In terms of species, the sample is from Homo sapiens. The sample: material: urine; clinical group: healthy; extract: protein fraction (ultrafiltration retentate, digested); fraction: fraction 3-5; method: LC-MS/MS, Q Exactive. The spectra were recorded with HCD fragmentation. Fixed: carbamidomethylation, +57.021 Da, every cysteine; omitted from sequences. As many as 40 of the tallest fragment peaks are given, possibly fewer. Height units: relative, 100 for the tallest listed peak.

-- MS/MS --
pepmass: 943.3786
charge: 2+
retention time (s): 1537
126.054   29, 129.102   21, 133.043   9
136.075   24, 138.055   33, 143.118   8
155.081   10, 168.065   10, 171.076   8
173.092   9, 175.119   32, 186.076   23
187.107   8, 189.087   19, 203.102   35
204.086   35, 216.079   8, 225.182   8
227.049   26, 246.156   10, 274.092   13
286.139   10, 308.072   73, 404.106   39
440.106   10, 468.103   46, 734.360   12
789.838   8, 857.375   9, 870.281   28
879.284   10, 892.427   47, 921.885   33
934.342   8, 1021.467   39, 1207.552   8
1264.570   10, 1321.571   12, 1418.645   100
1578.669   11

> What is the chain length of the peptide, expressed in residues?
Peptide length = 16 residues.

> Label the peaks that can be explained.
175.12 is y1, 246.16 is y2, 734.36 is y6, 892.43 is y8, 1021.47 is y9, 1207.55 is y10, 1264.57 is y11, 1418.65 is y13, 1578.67 is y14, 789.84 is y14 2+, 308.07 is b2, 468.10 is b3, 404.11 is b3-CH4SO, 133.04 is a1, 440.11 is a3, 155.08 is PG internal, 203.10 is TT internal

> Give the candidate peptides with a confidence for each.
CM(ox)CPGGWEGTTCNIAR 99%

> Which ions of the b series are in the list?
b2 and b3.

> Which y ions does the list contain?
y1, y2, y6, y8, y9, y10, y11, y13 and y14.

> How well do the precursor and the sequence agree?
The error is +2.7 ppm, given a calculated m/z of 943.3760.